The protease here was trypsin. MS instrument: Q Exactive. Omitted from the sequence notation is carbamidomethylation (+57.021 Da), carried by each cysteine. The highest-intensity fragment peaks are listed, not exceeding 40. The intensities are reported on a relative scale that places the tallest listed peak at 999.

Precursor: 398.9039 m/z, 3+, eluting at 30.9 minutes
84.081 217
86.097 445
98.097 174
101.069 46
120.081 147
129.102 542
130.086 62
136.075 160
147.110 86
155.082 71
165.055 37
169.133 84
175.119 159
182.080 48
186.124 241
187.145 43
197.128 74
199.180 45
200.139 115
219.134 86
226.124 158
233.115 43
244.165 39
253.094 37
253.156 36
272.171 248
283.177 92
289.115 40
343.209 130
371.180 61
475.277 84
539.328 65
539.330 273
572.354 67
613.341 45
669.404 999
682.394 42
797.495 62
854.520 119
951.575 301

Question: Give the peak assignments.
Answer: 84.081 immonium K-NH3; 86.097 immonium L/I; 175.119 y1+; 283.177 int. PGK; 572.354 y5+; 669.404 y6+; 797.495 y7+; 854.520 y8+; 951.575 y9+

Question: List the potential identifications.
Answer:
1. GSVPGKPGNLLR, probability 0.99

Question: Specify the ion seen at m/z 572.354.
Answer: Ion: y5+. m/z: 572.354. Corresponds to the last 5 residues (GNLLR), charge 1+.

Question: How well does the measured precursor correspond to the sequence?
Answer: A theoretical m/z of 398.9033 puts the error at +1.5 ppm.

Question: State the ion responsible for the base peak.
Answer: That peak, m/z 669.404, is y6+: the last 6 residues (PGNLLR), charge 1+.

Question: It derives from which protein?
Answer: Large ribosomal subunit protein uL3c (LOC112293294, A0A2K1J6M7, Physcomitrium patens), residues 279 to 290; number of other genes with the same peptide: 1.